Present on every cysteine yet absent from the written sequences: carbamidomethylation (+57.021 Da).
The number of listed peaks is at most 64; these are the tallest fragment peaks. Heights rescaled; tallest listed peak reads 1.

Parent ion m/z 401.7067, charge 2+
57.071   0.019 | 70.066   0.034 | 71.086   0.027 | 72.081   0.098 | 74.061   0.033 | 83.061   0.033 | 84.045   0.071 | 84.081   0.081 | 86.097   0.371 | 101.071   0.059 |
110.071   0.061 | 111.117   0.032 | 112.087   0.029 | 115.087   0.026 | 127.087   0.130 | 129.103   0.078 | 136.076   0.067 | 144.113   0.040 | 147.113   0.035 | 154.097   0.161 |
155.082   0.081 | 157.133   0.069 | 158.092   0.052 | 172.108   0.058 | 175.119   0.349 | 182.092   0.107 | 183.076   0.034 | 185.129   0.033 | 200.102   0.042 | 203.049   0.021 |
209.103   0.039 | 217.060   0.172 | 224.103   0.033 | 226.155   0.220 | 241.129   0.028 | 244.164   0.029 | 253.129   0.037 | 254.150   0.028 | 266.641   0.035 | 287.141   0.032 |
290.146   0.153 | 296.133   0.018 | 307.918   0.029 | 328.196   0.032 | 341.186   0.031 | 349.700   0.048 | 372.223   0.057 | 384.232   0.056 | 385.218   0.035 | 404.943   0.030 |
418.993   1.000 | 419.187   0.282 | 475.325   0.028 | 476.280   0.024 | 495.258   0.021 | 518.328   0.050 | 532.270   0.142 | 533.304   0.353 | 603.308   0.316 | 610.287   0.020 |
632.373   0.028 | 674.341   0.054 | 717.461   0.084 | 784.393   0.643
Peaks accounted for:
  175.119 y1+ +R
  290.146 y2+ +D
  419.187 y3+ +E
  532.270 y4+ +L
  266.641 y4++
  603.308 y5+ +A
  674.341 y6+ +A
  200.102 b2+ +QA
  158.092 y1-NH3+
  182.092 b2-H2O+
  183.076 b2-NH3+
  253.129 b3-H2O+
  495.258 b5-H2O+
  610.287 b6-H2O+
  101.071 a1+
  172.108 a2+
  84.045 Imm-E-H2O
  86.097 Imm-L/I
  112.087 Imm-R-NH3
Best match: QAALEDR (confident, 99%)
Formula: C32H55N11O13
Mass error: +1.0 ppm
Explained intensity: 34%
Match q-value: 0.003
From protein: Cell division protein FtsZ (ftsZ, P47204)
Observed mass: 801.399 Da

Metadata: Organism of origin: Pseudomonas aeruginosa BWHPSA046. Experimental condition: strain: PAO1; material: total cell lysate; extract: streptavidin enrichment of desthiobiotin-clicked proteins. The protease here was trypsin. Data acquired on Q Exactive Plus. The peak lists were processed by MaxQuant, which moves fragments of known charge to their 1+ m/z.